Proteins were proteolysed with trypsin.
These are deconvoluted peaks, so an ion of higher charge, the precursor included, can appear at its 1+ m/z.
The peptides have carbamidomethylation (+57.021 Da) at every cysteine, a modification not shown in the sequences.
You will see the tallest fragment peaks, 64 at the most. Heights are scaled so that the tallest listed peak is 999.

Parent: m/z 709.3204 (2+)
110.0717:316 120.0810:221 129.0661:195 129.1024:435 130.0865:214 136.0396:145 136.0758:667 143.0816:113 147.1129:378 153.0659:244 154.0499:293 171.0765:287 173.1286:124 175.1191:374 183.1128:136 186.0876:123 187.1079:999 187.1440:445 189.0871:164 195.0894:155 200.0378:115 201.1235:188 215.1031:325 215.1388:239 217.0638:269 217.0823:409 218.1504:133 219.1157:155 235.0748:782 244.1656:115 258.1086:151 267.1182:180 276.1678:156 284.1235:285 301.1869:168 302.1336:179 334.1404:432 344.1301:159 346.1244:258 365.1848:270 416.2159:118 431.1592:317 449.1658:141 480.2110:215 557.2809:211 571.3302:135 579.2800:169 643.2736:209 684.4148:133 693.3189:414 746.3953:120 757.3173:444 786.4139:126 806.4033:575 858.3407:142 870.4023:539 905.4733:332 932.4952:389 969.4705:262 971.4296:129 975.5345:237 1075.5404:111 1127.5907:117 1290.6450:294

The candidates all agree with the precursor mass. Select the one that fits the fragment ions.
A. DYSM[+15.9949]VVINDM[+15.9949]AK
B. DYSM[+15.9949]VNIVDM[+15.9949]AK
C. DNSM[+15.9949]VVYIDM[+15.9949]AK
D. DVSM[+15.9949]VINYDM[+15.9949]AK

D
b and y ions with a match: 6 for A, 7 for B, 4 for C and 11 for D.

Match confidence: 99%
Fragment annotation: 187.1079 -> a2; 136.0758 -> Imm-Y; 806.4033 -> y7-CH4SO; 870.4023 -> y7; 757.3173 -> y6; 129.1024 -> y1-H2O; 334.1404 -> int(VSM[+15.9949]); 693.3189 -> y6-CH4SO; 147.1129 -> y1; 905.4733 -> y8-CH4SO; 215.1031 -> b2; 431.1592 -> b4-H2O; 284.1235 -> b3-H2O; 365.1848 -> y3; 969.4705 -> y8; 480.2110 -> y4; 130.0865 -> y1-NH3; 643.2736 -> y5; 201.1235 -> y2-NH3; 302.1336 -> b3; 579.2800 -> y5-CH4SO; 301.1869 -> y3-CH4SO; 449.1658 -> b4; 218.1504 -> y2; 416.2159 -> y4-CH4SO